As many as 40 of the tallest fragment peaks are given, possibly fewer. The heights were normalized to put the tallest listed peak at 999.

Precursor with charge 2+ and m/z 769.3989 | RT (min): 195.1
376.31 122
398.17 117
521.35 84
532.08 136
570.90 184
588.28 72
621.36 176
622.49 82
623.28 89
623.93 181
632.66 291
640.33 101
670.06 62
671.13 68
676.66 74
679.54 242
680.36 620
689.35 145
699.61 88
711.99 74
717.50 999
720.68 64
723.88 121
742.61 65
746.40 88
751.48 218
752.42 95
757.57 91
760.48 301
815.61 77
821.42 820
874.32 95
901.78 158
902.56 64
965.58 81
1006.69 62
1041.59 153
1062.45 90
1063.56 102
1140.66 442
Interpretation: [TMT6plex]-SVDSVPNLVTDY
Conf.: likely
Fragment annotation: {"398.17": "y_3", "821.42": "y_7", "717.50": "b_5", "1041.59": "b_8", "1140.66": "b_9", "689.35": "a_5", "760.48": "parent-H2O²⁺"}

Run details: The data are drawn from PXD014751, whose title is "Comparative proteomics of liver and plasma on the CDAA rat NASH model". The sample derives from Rattus norvegicus. Proteins were proteolysed with trypsin. Instrument: Orbitrap Fusion Lumos (fragmentation by CID). MS2 resolution: low (0.5 m/z tolerance).